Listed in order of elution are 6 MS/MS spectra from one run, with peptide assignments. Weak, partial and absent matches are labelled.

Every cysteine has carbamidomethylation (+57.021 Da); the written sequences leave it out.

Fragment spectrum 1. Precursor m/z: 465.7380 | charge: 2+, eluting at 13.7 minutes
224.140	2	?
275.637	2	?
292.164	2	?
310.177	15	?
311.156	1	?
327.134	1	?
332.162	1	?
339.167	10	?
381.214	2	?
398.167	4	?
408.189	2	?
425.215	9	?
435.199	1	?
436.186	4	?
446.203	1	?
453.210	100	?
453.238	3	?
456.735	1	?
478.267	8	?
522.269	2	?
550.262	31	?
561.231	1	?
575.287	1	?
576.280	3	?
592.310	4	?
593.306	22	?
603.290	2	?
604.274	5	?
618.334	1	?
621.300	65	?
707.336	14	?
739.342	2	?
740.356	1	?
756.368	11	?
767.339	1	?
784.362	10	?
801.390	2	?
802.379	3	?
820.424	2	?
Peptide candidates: no peptide assigned

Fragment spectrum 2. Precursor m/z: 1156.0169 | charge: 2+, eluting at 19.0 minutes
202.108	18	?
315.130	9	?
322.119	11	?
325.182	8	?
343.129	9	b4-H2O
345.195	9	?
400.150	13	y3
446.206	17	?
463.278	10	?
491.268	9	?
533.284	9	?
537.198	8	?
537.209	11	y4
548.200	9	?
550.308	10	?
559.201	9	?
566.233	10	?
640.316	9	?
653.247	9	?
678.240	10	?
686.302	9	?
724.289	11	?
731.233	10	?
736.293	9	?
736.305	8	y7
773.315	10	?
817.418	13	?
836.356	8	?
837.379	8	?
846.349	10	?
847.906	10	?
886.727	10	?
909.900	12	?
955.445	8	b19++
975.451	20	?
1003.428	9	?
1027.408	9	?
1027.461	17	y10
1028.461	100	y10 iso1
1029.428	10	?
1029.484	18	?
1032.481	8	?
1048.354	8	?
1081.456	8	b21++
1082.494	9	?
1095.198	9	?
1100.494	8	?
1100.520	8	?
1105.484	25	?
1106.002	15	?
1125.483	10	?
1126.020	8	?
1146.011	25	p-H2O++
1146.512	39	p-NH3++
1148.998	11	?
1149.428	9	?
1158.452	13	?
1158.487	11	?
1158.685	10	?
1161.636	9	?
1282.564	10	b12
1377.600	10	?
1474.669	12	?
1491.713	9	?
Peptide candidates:
#1 SGSEM(+15.99)SNKPNYAPPPGAAHHDE isolated at M+2: 0.45
#2 SGSEMSNKP(+15.99)NYAPPPGAAHHDE isolated at M+2: 0.10
The doubt is over which residue is modified.

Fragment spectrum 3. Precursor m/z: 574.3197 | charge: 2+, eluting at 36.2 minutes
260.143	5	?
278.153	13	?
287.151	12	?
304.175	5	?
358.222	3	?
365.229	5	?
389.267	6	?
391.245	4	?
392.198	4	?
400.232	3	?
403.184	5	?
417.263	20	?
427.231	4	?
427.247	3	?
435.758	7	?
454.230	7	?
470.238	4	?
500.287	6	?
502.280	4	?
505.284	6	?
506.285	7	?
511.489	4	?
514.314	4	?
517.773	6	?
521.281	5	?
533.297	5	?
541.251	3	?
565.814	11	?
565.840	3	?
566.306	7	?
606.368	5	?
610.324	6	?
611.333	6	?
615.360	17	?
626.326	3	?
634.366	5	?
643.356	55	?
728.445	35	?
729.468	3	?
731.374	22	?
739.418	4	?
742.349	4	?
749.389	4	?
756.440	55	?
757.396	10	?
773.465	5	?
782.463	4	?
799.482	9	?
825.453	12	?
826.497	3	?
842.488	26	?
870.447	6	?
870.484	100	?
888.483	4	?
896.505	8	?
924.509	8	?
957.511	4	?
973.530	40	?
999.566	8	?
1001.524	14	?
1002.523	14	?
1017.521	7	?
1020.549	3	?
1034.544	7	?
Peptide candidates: unknown

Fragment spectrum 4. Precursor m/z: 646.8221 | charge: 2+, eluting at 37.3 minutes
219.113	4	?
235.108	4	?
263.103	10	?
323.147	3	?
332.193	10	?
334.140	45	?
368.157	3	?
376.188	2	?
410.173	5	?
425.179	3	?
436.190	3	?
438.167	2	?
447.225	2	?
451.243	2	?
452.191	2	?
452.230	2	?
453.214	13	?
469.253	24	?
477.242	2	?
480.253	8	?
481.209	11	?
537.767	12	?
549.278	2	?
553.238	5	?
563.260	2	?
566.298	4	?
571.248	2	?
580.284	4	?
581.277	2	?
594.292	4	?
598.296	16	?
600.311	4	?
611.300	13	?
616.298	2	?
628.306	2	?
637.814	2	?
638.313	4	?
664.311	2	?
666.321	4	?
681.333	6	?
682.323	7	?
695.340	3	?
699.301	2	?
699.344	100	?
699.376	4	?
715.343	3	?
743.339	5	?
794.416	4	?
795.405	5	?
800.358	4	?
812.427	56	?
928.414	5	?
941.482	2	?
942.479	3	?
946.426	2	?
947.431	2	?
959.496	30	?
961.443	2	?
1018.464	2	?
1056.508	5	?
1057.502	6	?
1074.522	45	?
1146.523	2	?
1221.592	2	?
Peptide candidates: unassigned

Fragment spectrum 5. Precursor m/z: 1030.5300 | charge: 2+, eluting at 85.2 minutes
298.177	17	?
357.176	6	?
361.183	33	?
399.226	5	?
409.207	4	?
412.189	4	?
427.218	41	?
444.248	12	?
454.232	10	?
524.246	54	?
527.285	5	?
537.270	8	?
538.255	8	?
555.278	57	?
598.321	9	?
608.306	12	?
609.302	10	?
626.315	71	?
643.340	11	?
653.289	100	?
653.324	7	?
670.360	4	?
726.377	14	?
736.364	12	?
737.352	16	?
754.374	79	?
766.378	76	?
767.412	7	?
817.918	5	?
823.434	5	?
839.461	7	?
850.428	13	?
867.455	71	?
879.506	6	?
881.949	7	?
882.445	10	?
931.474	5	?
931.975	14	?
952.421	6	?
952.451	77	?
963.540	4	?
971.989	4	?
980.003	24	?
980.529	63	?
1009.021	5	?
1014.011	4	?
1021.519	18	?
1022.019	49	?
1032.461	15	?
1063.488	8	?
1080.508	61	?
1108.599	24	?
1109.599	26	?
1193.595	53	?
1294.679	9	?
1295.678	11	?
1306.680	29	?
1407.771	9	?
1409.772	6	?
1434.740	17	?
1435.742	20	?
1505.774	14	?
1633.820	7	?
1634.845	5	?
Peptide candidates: unknown

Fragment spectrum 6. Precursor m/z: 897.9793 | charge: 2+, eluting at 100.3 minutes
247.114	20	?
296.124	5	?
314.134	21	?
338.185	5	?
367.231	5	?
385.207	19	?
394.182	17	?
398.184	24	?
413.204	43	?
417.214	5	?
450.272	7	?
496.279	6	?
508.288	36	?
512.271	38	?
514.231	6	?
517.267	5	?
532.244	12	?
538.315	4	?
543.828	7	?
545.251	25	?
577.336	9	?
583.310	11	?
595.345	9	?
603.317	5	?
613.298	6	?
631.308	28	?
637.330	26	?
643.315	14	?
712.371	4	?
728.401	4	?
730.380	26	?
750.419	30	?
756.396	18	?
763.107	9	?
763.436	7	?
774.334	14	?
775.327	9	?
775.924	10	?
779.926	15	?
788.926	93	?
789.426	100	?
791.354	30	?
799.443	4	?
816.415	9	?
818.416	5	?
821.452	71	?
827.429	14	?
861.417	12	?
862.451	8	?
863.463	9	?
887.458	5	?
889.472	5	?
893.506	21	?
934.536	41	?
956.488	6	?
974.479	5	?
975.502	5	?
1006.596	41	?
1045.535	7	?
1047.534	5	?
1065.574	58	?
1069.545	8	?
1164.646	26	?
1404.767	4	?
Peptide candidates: unknown

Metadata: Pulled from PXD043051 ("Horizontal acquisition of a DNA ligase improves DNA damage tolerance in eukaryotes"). This sample is of Adineta vaga origin. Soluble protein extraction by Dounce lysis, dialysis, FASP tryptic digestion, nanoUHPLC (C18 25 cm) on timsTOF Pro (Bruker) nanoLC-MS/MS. Recorded for this sample: material: whole animal soluble protein extract. Protein digestion was performed with trypsin. The instrument in this experiment was timsTOF Pro.